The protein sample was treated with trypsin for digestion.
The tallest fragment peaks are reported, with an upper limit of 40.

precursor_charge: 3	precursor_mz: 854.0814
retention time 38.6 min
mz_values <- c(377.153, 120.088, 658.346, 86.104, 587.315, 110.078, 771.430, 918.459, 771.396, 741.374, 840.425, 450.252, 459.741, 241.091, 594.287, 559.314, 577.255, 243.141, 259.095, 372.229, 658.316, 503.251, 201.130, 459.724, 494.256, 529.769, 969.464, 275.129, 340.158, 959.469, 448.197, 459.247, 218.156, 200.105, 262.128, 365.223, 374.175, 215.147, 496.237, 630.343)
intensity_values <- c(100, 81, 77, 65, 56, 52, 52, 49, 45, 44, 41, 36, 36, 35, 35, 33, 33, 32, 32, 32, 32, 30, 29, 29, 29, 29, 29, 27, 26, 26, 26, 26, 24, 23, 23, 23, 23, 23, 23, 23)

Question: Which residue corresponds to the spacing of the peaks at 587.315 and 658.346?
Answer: The gap amounts to 71.031; the matching residue is alanine (A) at residue mass 71.037.

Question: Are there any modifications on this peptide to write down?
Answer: Modified: yes (oxidation on M8).

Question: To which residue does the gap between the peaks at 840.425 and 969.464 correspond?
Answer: The two peaks differ by 129.039; this matches glutamate (E), residue mass 129.043.

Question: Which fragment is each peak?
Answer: y3 +FAK 365.223, y5 +ND 594.287, y6 +F 741.374, y7 +V 840.425, y8 +E 969.464, b2 +AQ 200.105, b4 +LH 450.252, b5 +H 587.315, b6 +A 658.346, b7 +I 771.430, b8 +M[+15.9949] 918.459, b8^2+ 459.741, b9^2+ +S 503.251, y5-NH3 577.255, b9-H2O^2+ 494.256, b10-H2O^2+ 529.769, a5 559.314, internal LHHA 459.247

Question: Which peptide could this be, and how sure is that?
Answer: AQLHHAIM[+15.9949]SASSVIEEVFNDFAK 85%; AQLHHAIMSSSSVIEEVFNDFAK 10%